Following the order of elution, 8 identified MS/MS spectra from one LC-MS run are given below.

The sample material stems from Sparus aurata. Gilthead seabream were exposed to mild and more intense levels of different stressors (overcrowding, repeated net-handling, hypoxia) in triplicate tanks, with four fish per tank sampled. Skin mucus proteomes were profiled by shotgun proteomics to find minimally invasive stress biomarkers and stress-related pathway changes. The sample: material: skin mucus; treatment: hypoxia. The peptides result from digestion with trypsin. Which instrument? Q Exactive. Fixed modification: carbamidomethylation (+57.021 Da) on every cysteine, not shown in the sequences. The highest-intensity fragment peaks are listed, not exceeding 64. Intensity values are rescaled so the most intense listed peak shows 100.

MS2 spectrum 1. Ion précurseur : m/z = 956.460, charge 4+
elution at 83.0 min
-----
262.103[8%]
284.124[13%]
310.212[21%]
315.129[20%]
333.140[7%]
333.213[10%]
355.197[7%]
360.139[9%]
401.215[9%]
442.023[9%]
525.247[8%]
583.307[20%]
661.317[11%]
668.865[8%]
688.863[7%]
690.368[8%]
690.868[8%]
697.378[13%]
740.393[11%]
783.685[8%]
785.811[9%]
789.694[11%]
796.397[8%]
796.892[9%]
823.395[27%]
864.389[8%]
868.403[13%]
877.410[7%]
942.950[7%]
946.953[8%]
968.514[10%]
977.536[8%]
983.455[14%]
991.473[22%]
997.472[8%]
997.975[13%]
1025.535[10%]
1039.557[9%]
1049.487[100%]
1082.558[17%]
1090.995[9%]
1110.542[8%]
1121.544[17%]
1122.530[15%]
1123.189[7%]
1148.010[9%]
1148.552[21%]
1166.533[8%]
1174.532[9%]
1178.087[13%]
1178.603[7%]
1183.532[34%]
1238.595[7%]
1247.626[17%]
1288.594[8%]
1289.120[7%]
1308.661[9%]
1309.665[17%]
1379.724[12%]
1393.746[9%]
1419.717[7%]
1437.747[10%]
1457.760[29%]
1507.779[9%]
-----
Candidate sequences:
- ENEPVAPVHHPQTETSPDSQNAPIVVPEPSYSVDR - high
Chemical formula: C165H252N46O59
Interpreted peaks:
-----
262.103[8%] <n/a>
284.124[13%] <n/a>
310.212[21%] <int PIV>
315.129[20%] <n/a>
333.140[7%] <n/a>
333.213[10%] <n/a>
355.197[7%] <n/a>
360.139[9%] <n/a>
401.215[9%] <n/a>
442.023[9%] <n/a>
525.247[8%] <y9++>
583.307[20%] <n/a>
661.317[11%] <n/a>
668.865[8%] <n/a>
688.863[7%] <n/a>
690.368[8%] <n/a>
690.868[8%] <n/a>
697.378[13%] <n/a>
740.393[11%] <n/a>
783.685[8%] <n/a>
785.811[9%] <n/a>
789.694[11%] <n/a>
796.397[8%] <n/a>
796.892[9%] <n/a>
823.395[27%] <y7+>
864.389[8%] <n/a>
868.403[13%] <b16-H2O++>
877.410[7%] <b16++>
942.950[7%] <n/a>
946.953[8%] <n/a>
968.514[10%] <n/a>
977.536[8%] <n/a>
983.455[14%] <b18++>
991.473[22%] <n/a>
997.472[8%] <n/a>
997.975[13%] <n/a>
1025.535[10%] <n/a>
1039.557[9%] <n/a>
1049.487[100%] <y9+>
1082.558[17%] <n/a>
1090.995[9%] <b20++>
1110.542[8%] <b10+>
1121.544[17%] <n/a>
1122.530[15%] <n/a>
1123.189[7%] <n/a>
1148.010[9%] <b21++>
1148.552[21%] <y10+>
1166.533[8%] <n/a>
1174.532[9%] <b22-H2O++>
1178.087[13%] <n/a>
1178.603[7%] <n/a>
1183.532[34%] <b22++>
1238.595[7%] <n/a>
1247.626[17%] <y11+>
1288.594[8%] <b24++>
1289.120[7%] <n/a>
1308.661[9%] <n/a>
1309.665[17%] <n/a>
1379.724[12%] <n/a>
1393.746[9%] <n/a>
1419.717[7%] <n/a>
1437.747[10%] <n/a>
1457.760[29%] <y13+>
1507.779[9%] <n/a>
-----

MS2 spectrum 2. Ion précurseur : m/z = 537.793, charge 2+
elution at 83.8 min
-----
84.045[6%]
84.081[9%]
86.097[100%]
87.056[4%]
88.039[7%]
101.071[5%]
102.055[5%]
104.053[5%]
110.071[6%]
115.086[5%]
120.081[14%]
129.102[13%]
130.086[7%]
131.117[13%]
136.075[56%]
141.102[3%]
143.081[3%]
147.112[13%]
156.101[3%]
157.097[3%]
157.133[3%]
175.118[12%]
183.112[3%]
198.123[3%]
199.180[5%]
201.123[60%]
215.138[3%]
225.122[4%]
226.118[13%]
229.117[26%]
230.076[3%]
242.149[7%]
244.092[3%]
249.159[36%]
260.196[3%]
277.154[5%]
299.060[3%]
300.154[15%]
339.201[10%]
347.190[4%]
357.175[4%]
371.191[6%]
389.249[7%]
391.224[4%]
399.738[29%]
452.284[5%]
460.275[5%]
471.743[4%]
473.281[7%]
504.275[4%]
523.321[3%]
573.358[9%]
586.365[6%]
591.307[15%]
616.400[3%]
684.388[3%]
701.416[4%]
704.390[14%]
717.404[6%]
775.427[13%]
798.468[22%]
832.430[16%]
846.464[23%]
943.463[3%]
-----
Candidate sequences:
- DIAALSDTIR - very high
Chemical formula: C45H79N13O17
Interpreted peaks:
-----
84.045[6%] <n/a>
84.081[9%] <n/a>
86.097[100%] <Imm-L/I>
87.056[4%] <n/a>
88.039[7%] <a1+>
101.071[5%] <n/a>
102.055[5%] <n/a>
104.053[5%] <n/a>
110.071[6%] <n/a>
115.086[5%] <int AA-CO>
120.081[14%] <n/a>
129.102[13%] <n/a>
130.086[7%] <n/a>
131.117[13%] <n/a>
136.075[56%] <n/a>
141.102[3%] <n/a>
143.081[3%] <int AA>
147.112[13%] <n/a>
156.101[3%] <n/a>
157.097[3%] <n/a>
157.133[3%] <n/a>
175.118[12%] <y1+>
183.112[3%] <n/a>
198.123[3%] <n/a>
199.180[5%] <n/a>
201.123[60%] <a2+>
215.138[3%] <int TI>
225.122[4%] <n/a>
226.118[13%] <n/a>
229.117[26%] <b2+>
230.076[3%] <n/a>
242.149[7%] <n/a>
244.092[3%] <n/a>
249.159[36%] <n/a>
260.196[3%] <n/a>
277.154[5%] <n/a>
299.060[3%] <n/a>
300.154[15%] <b3+>
339.201[10%] <n/a>
347.190[4%] <n/a>
357.175[4%] <n/a>
371.191[6%] <b4+>
389.249[7%] <y3+>
391.224[4%] <n/a>
399.738[29%] <n/a>
452.284[5%] <n/a>
460.275[5%] <n/a>
471.743[4%] <n/a>
473.281[7%] <n/a>
504.275[4%] <y4+>
523.321[3%] <n/a>
573.358[9%] <n/a>
586.365[6%] <n/a>
591.307[15%] <y5+>
616.400[3%] <n/a>
684.388[3%] <n/a>
701.416[4%] <n/a>
704.390[14%] <y6+>
717.404[6%] <n/a>
775.427[13%] <y7+>
798.468[22%] <n/a>
832.430[16%] <n/a>
846.464[23%] <y8+>
943.463[3%] <n/a>
-----

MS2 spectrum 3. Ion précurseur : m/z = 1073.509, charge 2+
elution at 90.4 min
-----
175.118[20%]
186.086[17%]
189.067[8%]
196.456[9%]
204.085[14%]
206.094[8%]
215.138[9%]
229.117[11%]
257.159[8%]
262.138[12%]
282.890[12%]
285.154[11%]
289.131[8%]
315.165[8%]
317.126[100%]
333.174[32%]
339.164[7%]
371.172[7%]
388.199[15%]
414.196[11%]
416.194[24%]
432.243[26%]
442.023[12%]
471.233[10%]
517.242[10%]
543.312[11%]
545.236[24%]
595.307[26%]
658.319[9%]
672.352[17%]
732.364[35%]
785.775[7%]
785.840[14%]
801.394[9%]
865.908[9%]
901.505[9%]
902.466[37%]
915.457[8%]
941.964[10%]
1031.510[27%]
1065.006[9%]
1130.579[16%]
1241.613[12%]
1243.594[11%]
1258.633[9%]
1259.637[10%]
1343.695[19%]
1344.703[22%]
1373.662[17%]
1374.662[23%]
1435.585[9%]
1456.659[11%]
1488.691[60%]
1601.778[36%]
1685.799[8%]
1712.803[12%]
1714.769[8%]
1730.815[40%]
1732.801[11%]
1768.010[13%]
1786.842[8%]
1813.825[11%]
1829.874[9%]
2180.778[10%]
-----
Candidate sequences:
- MGQVEIDDQVEGLHYVADK - very high
Chemical formula: C92H144N24O33S
Interpreted peaks:
-----
175.118[20%] <n/a>
186.086[17%] <int GQ>
189.067[8%] <b2+>
196.456[9%] <n/a>
204.085[14%] <n/a>
206.094[8%] <n/a>
215.138[9%] <n/a>
229.117[11%] <int VE>
257.159[8%] <n/a>
262.138[12%] <y2+>
282.890[12%] <n/a>
285.154[11%] <int GQV>
289.131[8%] <a3+>
315.165[8%] <y3-H2O+>
317.126[100%] <b3+>
333.174[32%] <y3+>
339.164[7%] <n/a>
371.172[7%] <n/a>
388.199[15%] <a4+>
414.196[11%] <int GQVE>
416.194[24%] <b4+>
432.243[26%] <y4+>
442.023[12%] <n/a>
471.233[10%] <int GLHY>
517.242[10%] <a5+>
543.312[11%] <n/a>
545.236[24%] <b5+>
595.307[26%] <y5+>
658.319[9%] <b6+>
672.352[17%] <n/a>
732.364[35%] <y6+>
785.775[7%] <n/a>
785.840[14%] <n/a>
801.394[9%] <y14++>
865.908[9%] <y15++>
901.505[9%] <n/a>
902.466[37%] <y8+>
915.457[8%] <n/a>
941.964[10%] <n/a>
1031.510[27%] <y9+>
1065.006[9%] <n/a>
1130.579[16%] <y10+>
1241.613[12%] <y11-NH3+>
1243.594[11%] <n/a>
1258.633[9%] <y11+>
1259.637[10%] <y11+ isotope>
1343.695[19%] <n/a>
1344.703[22%] <n/a>
1373.662[17%] <y12+>
1374.662[23%] <y12+ isotope>
1435.585[9%] <n/a>
1456.659[11%] <n/a>
1488.691[60%] <y13+>
1601.778[36%] <y14+>
1685.799[8%] <n/a>
1712.803[12%] <y15-H2O+>
1714.769[8%] <b15+>
1730.815[40%] <y15+>
1732.801[11%] <n/a>
1768.010[13%] <n/a>
1786.842[8%] <n/a>
1813.825[11%] <b16+>
1829.874[9%] <y16+>
2180.778[10%] <n/a>
-----

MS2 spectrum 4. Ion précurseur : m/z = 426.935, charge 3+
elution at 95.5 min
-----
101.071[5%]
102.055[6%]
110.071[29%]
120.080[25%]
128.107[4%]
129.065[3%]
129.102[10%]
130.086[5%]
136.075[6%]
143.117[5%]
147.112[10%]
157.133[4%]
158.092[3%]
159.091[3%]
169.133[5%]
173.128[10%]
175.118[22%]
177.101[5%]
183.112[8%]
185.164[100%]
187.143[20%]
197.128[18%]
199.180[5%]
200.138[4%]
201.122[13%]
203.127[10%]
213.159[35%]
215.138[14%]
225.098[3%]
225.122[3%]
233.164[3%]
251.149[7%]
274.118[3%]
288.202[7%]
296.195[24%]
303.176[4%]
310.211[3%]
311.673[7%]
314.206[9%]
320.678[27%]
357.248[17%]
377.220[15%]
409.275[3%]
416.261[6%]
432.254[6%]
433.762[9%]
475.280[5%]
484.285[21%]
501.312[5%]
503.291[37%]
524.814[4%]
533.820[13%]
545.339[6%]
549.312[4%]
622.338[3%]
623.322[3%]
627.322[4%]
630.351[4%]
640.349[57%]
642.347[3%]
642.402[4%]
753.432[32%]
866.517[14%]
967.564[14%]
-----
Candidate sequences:
- VLVTLLHSLQR - very high
Chemical formula: C58H103N17O15
Interpreted peaks:
-----
101.071[5%] <Imm-Q>
102.055[6%] <n/a>
110.071[29%] <Imm-H>
120.080[25%] <n/a>
128.107[4%] <n/a>
129.065[3%] <n/a>
129.102[10%] <n/a>
130.086[5%] <n/a>
136.075[6%] <n/a>
143.117[5%] <n/a>
147.112[10%] <n/a>
157.133[4%] <n/a>
158.092[3%] <y1-NH3+>
159.091[3%] <n/a>
169.133[5%] <n/a>
173.128[10%] <int VT-CO>
175.118[22%] <y1+>
177.101[5%] <n/a>
183.112[8%] <int VT-H2O>
185.164[100%] <a2+>
187.143[20%] <int TL-CO>
197.128[18%] <int TL-H2O>
199.180[5%] <n/a>
200.138[4%] <n/a>
201.122[13%] <int VT>
203.127[10%] <n/a>
213.159[35%] <b2+>
215.138[14%] <int TL>
225.098[3%] <int HS>
225.122[3%] <n/a>
233.164[3%] <n/a>
251.149[7%] <int LH>
274.118[3%] <n/a>
288.202[7%] <n/a>
296.195[24%] <int LVT-H2O>
303.176[4%] <y2+>
310.211[3%] <n/a>
311.673[7%] <y5-H2O++>
314.206[9%] <int LVT>
320.678[27%] <y5++>
357.248[17%] <n/a>
377.220[15%] <y6++>
409.275[3%] <n/a>
416.261[6%] <y3+>
432.254[6%] <n/a>
433.762[9%] <y7++>
475.280[5%] <y8-H2O++>
484.285[21%] <y8++>
501.312[5%] <n/a>
503.291[37%] <y4+>
524.814[4%] <y9-H2O++>
533.820[13%] <y9++>
545.339[6%] <n/a>
549.312[4%] <n/a>
622.338[3%] <y5-H2O+>
623.322[3%] <y5-NH3+>
627.322[4%] <n/a>
630.351[4%] <n/a>
640.349[57%] <y5+>
642.347[3%] <n/a>
642.402[4%] <n/a>
753.432[32%] <y6+>
866.517[14%] <y7+>
967.564[14%] <y8+>
-----

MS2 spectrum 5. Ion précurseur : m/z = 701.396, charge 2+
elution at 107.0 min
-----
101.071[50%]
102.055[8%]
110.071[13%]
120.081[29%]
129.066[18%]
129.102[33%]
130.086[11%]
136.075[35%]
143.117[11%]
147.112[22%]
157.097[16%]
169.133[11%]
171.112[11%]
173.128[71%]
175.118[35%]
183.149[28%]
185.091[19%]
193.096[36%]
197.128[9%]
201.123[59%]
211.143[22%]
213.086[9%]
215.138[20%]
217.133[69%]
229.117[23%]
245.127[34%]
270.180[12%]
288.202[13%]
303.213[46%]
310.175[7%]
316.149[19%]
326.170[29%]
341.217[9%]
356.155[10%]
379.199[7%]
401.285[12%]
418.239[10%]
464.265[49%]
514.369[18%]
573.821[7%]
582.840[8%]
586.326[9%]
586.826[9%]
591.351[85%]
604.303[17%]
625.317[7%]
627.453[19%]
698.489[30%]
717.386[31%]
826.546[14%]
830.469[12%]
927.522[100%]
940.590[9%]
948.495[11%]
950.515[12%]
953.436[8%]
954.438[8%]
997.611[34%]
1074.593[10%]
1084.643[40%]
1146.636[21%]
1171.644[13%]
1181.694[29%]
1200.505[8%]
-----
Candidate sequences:
- GYPSGNQALLLLR - very high
Chemical formula: C63H104N18O18
Interpreted peaks:
-----
101.071[50%] <Imm-Q>
102.055[8%] <n/a>
110.071[13%] <n/a>
120.081[29%] <n/a>
129.066[18%] <n/a>
129.102[33%] <n/a>
130.086[11%] <n/a>
136.075[35%] <Imm-Y>
143.117[11%] <n/a>
147.112[22%] <n/a>
157.097[16%] <n/a>
169.133[11%] <n/a>
171.112[11%] <n/a>
173.128[71%] <n/a>
175.118[35%] <y1+>
183.149[28%] <n/a>
185.091[19%] <n/a>
193.096[36%] <a2+>
197.128[9%] <n/a>
201.123[59%] <n/a>
211.143[22%] <n/a>
213.086[9%] <n/a>
215.138[20%] <n/a>
217.133[69%] <n/a>
229.117[23%] <n/a>
245.127[34%] <n/a>
270.180[12%] <n/a>
288.202[13%] <y2+>
303.213[46%] <n/a>
310.175[7%] <n/a>
316.149[19%] <n/a>
326.170[29%] <n/a>
341.217[9%] <n/a>
356.155[10%] <int PSGN>
379.199[7%] <n/a>
401.285[12%] <y3+>
418.239[10%] <n/a>
464.265[49%] <n/a>
514.369[18%] <y4+>
573.821[7%] <n/a>
582.840[8%] <y11-NH3++>
586.326[9%] <n/a>
586.826[9%] <n/a>
591.351[85%] <y11++>
604.303[17%] <n/a>
625.317[7%] <n/a>
627.453[19%] <y5+>
698.489[30%] <y6+>
717.386[31%] <n/a>
826.546[14%] <y7+>
830.469[12%] <n/a>
927.522[100%] <n/a>
940.590[9%] <y8+>
948.495[11%] <n/a>
950.515[12%] <n/a>
953.436[8%] <n/a>
954.438[8%] <n/a>
997.611[34%] <y9+>
1074.593[10%] <n/a>
1084.643[40%] <y10+>
1146.636[21%] <n/a>
1171.644[13%] <n/a>
1181.694[29%] <y11+>
1200.505[8%] <n/a>
-----

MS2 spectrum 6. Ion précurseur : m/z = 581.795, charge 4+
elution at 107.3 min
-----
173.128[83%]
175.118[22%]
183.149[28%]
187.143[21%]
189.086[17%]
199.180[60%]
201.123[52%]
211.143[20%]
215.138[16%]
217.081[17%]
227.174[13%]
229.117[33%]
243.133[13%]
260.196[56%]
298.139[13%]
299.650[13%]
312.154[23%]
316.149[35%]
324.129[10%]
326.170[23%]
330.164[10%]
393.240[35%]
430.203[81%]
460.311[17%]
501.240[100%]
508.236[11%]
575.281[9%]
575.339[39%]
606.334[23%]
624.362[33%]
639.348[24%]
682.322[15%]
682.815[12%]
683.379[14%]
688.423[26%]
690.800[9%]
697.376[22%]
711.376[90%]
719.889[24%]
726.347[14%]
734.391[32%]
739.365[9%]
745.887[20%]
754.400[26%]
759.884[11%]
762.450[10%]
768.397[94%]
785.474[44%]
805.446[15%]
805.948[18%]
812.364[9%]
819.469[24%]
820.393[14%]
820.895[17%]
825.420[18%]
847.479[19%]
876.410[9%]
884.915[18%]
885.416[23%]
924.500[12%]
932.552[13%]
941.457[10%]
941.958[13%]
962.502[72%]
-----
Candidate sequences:
- LLDTLEYIHDHEYVHADIK - high
Chemical formula: C106H158N26O33
Interpreted peaks:
-----
173.128[83%] <n/a>
175.118[22%] <n/a>
183.149[28%] <n/a>
187.143[21%] <n/a>
189.086[17%] <n/a>
199.180[60%] <a2+>
201.123[52%] <n/a>
211.143[20%] <n/a>
215.138[16%] <n/a>
217.081[17%] <n/a>
227.174[13%] <b2+>
229.117[33%] <n/a>
243.133[13%] <n/a>
260.196[56%] <y2+>
298.139[13%] <n/a>
299.650[13%] <n/a>
312.154[23%] <n/a>
316.149[35%] <n/a>
324.129[10%] <n/a>
326.170[23%] <n/a>
330.164[10%] <n/a>
393.240[35%] <n/a>
430.203[81%] <n/a>
460.311[17%] <n/a>
501.240[100%] <n/a>
508.236[11%] <n/a>
575.281[9%] <n/a>
575.339[39%] <n/a>
606.334[23%] <n/a>
624.362[33%] <n/a>
639.348[24%] <n/a>
682.322[15%] <y11++>
682.815[12%] <n/a>
683.379[14%] <n/a>
688.423[26%] <n/a>
690.800[9%] <n/a>
697.376[22%] <n/a>
711.376[90%] <n/a>
719.889[24%] <n/a>
726.347[14%] <n/a>
734.391[32%] <n/a>
739.365[9%] <n/a>
745.887[20%] <n/a>
754.400[26%] <n/a>
759.884[11%] <n/a>
762.450[10%] <n/a>
768.397[94%] <n/a>
785.474[44%] <n/a>
805.446[15%] <n/a>
805.948[18%] <n/a>
812.364[9%] <n/a>
819.469[24%] <n/a>
820.393[14%] <y13++>
820.895[17%] <y13++ isotope>
825.420[18%] <n/a>
847.479[19%] <n/a>
876.410[9%] <y14-NH3++>
884.915[18%] <y14++>
885.416[23%] <y14++ isotope>
924.500[12%] <n/a>
932.552[13%] <n/a>
941.457[10%] <y15++>
941.958[13%] <y15++ isotope>
962.502[72%] <n/a>
-----
Further peaks fit a co-eluting peptide: RSADAPLVVRPDSGNPLDTVLK [z=4] - 430.203 is b4+; 460.311 is y4+; 501.240 is b5+; 575.339 is y5+; 688.423 is y6+; 711.376 is b7+; 785.474 is y7+

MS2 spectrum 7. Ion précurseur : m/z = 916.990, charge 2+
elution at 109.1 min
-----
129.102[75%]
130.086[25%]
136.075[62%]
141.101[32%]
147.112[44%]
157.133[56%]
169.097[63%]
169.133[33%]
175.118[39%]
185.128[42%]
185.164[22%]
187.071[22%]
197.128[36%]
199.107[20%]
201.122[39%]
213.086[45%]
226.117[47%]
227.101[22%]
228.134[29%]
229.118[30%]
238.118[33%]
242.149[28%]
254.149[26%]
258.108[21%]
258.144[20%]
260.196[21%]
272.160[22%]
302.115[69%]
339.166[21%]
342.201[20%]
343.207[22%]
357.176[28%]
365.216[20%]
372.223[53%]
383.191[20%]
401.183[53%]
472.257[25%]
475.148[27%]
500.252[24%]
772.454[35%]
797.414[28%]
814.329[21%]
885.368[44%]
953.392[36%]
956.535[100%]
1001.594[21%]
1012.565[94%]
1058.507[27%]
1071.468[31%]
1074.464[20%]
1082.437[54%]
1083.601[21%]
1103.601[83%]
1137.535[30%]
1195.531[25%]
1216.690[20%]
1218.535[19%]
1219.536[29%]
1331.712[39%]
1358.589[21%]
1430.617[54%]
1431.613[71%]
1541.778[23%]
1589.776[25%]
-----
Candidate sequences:
- AATQNMIFPSPGSSAILK - high
Chemical formula: C81H133N21O25S
Interpreted peaks:
-----
129.102[75%] <y1-H2O+>
130.086[25%] <y1-NH3+>
136.075[62%] <n/a>
141.101[32%] <n/a>
147.112[44%] <y1+>
157.133[56%] <n/a>
169.097[63%] <n/a>
169.133[33%] <n/a>
175.118[39%] <n/a>
185.128[42%] <n/a>
185.164[22%] <n/a>
187.071[22%] <n/a>
197.128[36%] <n/a>
199.107[20%] <n/a>
201.122[39%] <n/a>
213.086[45%] <n/a>
226.117[47%] <b3-H2O+>
227.101[22%] <n/a>
228.134[29%] <n/a>
229.118[30%] <n/a>
238.118[33%] <n/a>
242.149[28%] <n/a>
254.149[26%] <n/a>
258.108[21%] <n/a>
258.144[20%] <n/a>
260.196[21%] <y2+>
272.160[22%] <n/a>
302.115[69%] <n/a>
339.166[21%] <n/a>
342.201[20%] <n/a>
343.207[22%] <n/a>
357.176[28%] <n/a>
365.216[20%] <n/a>
372.223[53%] <n/a>
383.191[20%] <n/a>
401.183[53%] <n/a>
472.257[25%] <n/a>
475.148[27%] <n/a>
500.252[24%] <n/a>
772.454[35%] <y8+>
797.414[28%] <n/a>
814.329[21%] <n/a>
885.368[44%] <n/a>
953.392[36%] <n/a>
956.535[100%] <y10+>
1001.594[21%] <n/a>
1012.565[94%] <n/a>
1058.507[27%] <n/a>
1071.468[31%] <n/a>
1074.464[20%] <n/a>
1082.437[54%] <n/a>
1083.601[21%] <n/a>
1103.601[83%] <y11+>
1137.535[30%] <n/a>
1195.531[25%] <n/a>
1216.690[20%] <y12+>
1218.535[19%] <n/a>
1219.536[29%] <n/a>
1331.712[39%] <n/a>
1358.589[21%] <n/a>
1430.617[54%] <n/a>
1431.613[71%] <n/a>
1541.778[23%] <n/a>
1589.776[25%] <n/a>
-----

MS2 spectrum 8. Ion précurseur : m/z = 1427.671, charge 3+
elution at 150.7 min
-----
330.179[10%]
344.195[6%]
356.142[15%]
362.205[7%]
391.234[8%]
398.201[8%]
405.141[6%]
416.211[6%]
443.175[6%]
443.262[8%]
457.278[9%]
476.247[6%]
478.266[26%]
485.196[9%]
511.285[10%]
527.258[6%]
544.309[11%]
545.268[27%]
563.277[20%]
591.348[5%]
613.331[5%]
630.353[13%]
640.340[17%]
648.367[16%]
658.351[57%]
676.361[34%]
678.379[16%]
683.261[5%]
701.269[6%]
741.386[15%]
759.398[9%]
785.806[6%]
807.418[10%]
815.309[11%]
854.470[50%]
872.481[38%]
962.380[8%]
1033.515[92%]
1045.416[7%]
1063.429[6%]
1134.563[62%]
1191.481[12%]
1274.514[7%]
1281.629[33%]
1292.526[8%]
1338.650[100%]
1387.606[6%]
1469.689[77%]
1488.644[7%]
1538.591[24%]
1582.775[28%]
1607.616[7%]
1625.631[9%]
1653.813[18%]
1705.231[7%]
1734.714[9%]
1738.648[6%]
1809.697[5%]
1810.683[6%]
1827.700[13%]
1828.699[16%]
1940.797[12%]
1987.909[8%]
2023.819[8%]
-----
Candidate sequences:
- FLTGGSIPVPGQSDSENFTQTMDSMAIMGFTPEESLSMLK - high
Chemical formula: C185H290N44O64S4
Interpreted peaks:
-----
330.179[10%] <n/a>
344.195[6%] <b3-H2O+>
356.142[15%] <int PEE>
362.205[7%] <b3+>
391.234[8%] <y3+>
398.201[8%] <n/a>
405.141[6%] <int DSMA>
416.211[6%] <n/a>
443.175[6%] <int PEES>
443.262[8%] <n/a>
457.278[9%] <n/a>
476.247[6%] <b5+>
478.266[26%] <y4+>
485.196[9%] <int PGQSD>
511.285[10%] <n/a>
527.258[6%] <n/a>
544.309[11%] <n/a>
545.268[27%] <b6-H2O+>
563.277[20%] <b6+>
591.348[5%] <y5+>
613.331[5%] <n/a>
630.353[13%] <n/a>
640.340[17%] <n/a>
648.367[16%] <a7+>
658.351[57%] <b7-H2O+>
676.361[34%] <b7+>
678.379[16%] <y6+>
683.261[5%] <n/a>
701.269[6%] <n/a>
741.386[15%] <n/a>
759.398[9%] <n/a>
785.806[6%] <n/a>
807.418[10%] <y7+>
815.309[11%] <n/a>
854.470[50%] <b9-H2O+>
872.481[38%] <b9+>
962.380[8%] <n/a>
1033.515[92%] <y9+>
1045.416[7%] <n/a>
1063.429[6%] <n/a>
1134.563[62%] <y10+>
1191.481[12%] <n/a>
1274.514[7%] <n/a>
1281.629[33%] <y11+>
1292.526[8%] <n/a>
1338.650[100%] <y12+>
1387.606[6%] <n/a>
1469.689[77%] <y13+>
1488.644[7%] <n/a>
1538.591[24%] <n/a>
1582.775[28%] <y14+>
1607.616[7%] <n/a>
1625.631[9%] <n/a>
1653.813[18%] <y15+>
1705.231[7%] <y31++>
1734.714[9%] <n/a>
1738.648[6%] <n/a>
1809.697[5%] <n/a>
1810.683[6%] <n/a>
1827.700[13%] <n/a>
1828.699[16%] <n/a>
1940.797[12%] <n/a>
1987.909[8%] <n/a>
2023.819[8%] <n/a>
-----